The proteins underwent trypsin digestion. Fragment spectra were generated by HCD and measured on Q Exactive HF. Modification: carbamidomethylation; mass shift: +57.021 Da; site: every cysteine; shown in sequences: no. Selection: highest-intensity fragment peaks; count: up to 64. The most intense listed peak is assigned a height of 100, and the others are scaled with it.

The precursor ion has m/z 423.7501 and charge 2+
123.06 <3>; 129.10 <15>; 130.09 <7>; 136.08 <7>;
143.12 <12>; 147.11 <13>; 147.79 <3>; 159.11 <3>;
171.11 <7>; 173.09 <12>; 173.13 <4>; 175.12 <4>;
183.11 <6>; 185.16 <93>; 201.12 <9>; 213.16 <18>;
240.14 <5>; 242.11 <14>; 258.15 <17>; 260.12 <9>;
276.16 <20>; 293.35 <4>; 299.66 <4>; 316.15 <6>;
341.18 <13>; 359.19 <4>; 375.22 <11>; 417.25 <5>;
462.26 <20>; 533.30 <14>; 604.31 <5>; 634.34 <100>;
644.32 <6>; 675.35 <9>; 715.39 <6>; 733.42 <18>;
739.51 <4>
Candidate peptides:
1) LVTASVEK [0.99]
Chemical formula: C37H67N9O13
Monoisotopic mass: 845.4858 Da
Precursor error: -0.2 ppm
Intensity explained: 78%
Bond coverage: 6 of 7
Annotation:
m/z 147.11: y1
m/z 276.16: y2
m/z 375.22: y3
m/z 462.26: y4
m/z 533.30: y5
m/z 634.34: y6
m/z 213.16: b2
m/z 129.10: y1-H2O
m/z 130.09: y1-NH3
m/z 258.15: y2-H2O
m/z 715.39: y7-H2O
m/z 185.16: a2
m/z 173.09: internal-TA
m/z 173.13: internal-VT-CO
m/z 183.11: internal-VT-H2O
m/z 201.12: internal-VT
m/z 242.11: internal-TAS-H2O
m/z 260.12: internal-TAS
m/z 316.15: internal-SVE
m/z 359.19: internal-VTAS